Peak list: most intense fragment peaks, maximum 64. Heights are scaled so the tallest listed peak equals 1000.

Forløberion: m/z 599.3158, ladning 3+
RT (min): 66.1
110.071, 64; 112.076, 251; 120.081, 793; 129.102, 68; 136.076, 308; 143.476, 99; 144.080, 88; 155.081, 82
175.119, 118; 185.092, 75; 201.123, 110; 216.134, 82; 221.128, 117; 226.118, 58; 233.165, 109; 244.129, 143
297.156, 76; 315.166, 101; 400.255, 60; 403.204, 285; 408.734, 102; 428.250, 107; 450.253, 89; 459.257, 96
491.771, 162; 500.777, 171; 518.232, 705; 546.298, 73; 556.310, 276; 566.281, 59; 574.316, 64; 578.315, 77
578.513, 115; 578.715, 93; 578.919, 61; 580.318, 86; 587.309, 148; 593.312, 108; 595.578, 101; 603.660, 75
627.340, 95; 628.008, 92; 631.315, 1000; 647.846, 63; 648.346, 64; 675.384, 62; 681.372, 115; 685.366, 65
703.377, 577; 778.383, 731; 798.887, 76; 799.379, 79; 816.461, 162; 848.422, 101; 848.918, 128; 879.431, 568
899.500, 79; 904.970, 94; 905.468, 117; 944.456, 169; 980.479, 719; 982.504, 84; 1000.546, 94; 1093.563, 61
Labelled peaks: 120.081 = immonium F, 175.119 = y1, 216.134 = a2, 226.118 = b2-H2O, 244.129 = b2, 297.156 = b3-H2O, 315.166 = b3, 400.255 = a4, 403.204 = y3, 408.734 = b7 2+, 428.250 = b4, 450.253 = b8-H2O 2+, 459.257 = b8 2+, 500.777 = b9-H2O 2+, 518.232 = y4, 556.310 = b5, 574.316 = b10-H2O 2+, 593.312 = precursor-H2O 3+, 631.315 = y5, 675.384 = a6, 685.366 = b6-H2O, 703.377 = b6, 778.383 = y6, 816.461 = b7, 879.431 = y7, 899.500 = b8-H2O, 980.479 = y8, 1000.546 = b9-H2O, 1093.563 = y9
Top hit: KS[Formyl]AIQFLTTFLDNNR
Confidence in the match: 0.65
Lower-ranked matches: K[Formyl]SAIQFLTTFLDNNR (confidence 0.10); [Formyl]-KSAIQFLTTFLDNNR (confidence 0.10)
Same sequence; the site is what is uncertain.
Protein: Condensin complex subunit 1 (dpy-28, Q9U2M1); Protein positions: 487-501; Neutral mass: 1794.926 Da

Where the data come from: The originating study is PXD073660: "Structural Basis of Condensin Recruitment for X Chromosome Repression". Derived from Caenorhabditis elegans. Sample details: treatment: BS3 cross-linking; dose: 0.5 mM BS3; extract: in-gel trypsin digest of cross-linked bands. The digestion used trypsin. Data were collected on Orbitrap Ascend.